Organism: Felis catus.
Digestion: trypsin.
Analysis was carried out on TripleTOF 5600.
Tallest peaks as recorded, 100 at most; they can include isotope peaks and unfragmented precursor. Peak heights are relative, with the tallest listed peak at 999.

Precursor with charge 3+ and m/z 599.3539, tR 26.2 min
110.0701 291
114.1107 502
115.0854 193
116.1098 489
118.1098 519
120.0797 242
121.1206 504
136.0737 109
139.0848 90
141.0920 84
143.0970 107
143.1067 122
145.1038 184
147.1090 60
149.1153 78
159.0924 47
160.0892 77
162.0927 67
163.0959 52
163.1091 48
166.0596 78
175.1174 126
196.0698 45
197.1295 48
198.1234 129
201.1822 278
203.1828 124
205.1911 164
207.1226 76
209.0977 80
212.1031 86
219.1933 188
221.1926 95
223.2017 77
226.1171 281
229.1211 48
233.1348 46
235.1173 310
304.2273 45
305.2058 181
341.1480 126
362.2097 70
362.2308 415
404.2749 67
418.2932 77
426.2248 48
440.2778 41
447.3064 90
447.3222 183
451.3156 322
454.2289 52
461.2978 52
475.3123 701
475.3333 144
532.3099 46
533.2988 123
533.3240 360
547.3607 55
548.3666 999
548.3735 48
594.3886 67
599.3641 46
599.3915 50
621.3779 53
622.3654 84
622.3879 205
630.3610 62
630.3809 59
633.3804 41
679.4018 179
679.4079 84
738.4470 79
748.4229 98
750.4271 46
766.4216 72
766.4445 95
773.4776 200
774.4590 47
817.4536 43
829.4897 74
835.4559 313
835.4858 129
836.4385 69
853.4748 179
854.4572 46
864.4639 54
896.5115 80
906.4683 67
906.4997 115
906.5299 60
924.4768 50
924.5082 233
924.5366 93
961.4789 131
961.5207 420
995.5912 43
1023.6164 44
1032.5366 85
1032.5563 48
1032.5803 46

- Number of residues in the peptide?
  Number of residues: 12.

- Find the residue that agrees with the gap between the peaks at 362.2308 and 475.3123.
  The gap equals 113.0815 and corresponds to leucine or isoleucine (L/I), which has a residue mass of 113.0841.

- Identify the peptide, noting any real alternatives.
  (itraq8)-GIFGSSAVPQPK(itraq8)
Confidence: 99%
Other candidates: nothing close

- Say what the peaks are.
  451.32 = y_1 | 548.37 = y_2 | 773.48 = y_4 | 362.23 = b_1 | 475.31 = b_2 | 622.39 = b_3 | 679.41 = b_4 | 766.44 = b_5 | 853.47 = b_6 | 924.51 = b_7 | 748.42 = b_5-H2O | 835.46 = b_6-H2O | 906.50 = b_7-H2O | 447.32 = a_2 | 594.39 = a_3 | 738.45 = a_5 | 896.51 = a_7 | 114.11 = reporter ion | 116.11 = reporter ion | 118.11 = reporter ion | 121.12 = reporter ion

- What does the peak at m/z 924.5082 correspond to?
  At m/z 924.5082: b_7, corresponding to the first 7 residues (GIFGSSA), charge 1+.

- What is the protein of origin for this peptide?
  SWIRM domain-containing protein (KDM1A, A0ABI7ZWI5), residues 824 to 835.